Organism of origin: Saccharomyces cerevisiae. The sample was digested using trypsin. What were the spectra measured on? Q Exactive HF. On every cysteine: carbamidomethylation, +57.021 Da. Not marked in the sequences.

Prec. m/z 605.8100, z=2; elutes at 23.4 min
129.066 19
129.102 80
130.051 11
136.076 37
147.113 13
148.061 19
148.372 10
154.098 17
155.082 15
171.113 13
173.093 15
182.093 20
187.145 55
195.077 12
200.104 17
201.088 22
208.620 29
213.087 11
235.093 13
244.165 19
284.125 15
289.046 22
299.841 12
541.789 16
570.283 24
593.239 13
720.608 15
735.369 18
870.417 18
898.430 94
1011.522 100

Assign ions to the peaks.
y1 +E 148.061, y2 +S 235.093, y7 735.369, y8 +Y 898.430, y9 +I 1011.522, b2 +QA 200.104, y1-18 130.051, b2-18 182.093, int(AT-18) 155.082, int(AT) 173.093, immonium Y 136.076

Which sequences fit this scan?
{"QAIYTRATASE": "near certain"}

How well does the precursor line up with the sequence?
Expected m/z 605.8068; deviation +5.3 ppm.

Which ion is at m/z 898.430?
It is y8 at m/z 898.430: the last 8 residues (YTRATASE), charge 1+.

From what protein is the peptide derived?
Small ribosomal subunit protein eS25A (RPS25A, Q3E792), residues 98 to 108.